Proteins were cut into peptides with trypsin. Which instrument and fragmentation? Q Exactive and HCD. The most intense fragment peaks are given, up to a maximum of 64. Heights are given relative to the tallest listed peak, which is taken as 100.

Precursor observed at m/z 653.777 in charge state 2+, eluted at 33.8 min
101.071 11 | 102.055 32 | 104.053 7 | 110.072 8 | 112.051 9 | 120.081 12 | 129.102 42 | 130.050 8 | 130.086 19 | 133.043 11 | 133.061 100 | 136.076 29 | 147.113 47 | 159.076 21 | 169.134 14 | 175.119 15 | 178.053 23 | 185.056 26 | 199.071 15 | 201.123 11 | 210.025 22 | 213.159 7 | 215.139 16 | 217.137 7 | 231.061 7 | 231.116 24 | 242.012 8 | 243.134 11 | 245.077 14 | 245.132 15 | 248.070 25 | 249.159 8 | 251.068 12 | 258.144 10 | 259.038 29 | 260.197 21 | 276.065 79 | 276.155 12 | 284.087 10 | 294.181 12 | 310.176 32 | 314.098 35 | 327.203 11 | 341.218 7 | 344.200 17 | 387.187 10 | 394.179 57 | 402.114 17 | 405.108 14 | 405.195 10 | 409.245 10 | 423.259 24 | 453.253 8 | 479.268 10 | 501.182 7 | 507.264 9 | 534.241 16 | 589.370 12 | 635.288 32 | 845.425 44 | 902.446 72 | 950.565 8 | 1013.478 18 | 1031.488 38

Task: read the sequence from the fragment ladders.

Given a precursor m/z of 653.777 and a charge of 2+, the neutral mass equals 1305.539 Da.

From the C-terminus, the y series, with water plus one proton (19.018) as its origin:
y1 147.113: +128.095 = K
y2 276.155: +129.042 = E
y3 405.195: +129.040 = E
y4 534.241: +129.046 = E
y5 635.288: +101.047 = T
y7 845.425: +210.137 = possibly L/I + P
y8 902.446: +57.021 = G
y9 1031.488: +129.042 = E
Intact peptide (MH+) less the final y ion: 275.06 = possibly C(+57.02) + D

b ladder (N-terminus first), start = proton (1.007):
b2 276.065: +275.058 = possibly C(+57.02) + D
b3 405.108: +129.043 = E

These singly charged ions give only part of the sequence: <gap 275.058>EG<gap 210.137>TEEEK.

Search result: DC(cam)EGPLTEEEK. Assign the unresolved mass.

275.058 Da is DC(cam), whose residues add up to 275.058.
210.137 Da is PL, whose residues add up to 210.137.
Calculated mass 1305.539 Da; observed 1305.539 Da.

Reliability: 99%
Assignments: Imm-E 102.055 | y1-H2O 129.102 | y1-NH3 130.086 | Imm-C(cam) 133.043 | y1 147.113 | a2 248.070 | y2-H2O 258.144 | b2 276.065 | y2 276.155 | y3-H2O 387.187 | b3 405.108 | y3 405.195 | y4 534.241 | y5 635.288 | y7 845.425 | y8 902.446 | y9-H2O 1013.478 | y9 1031.488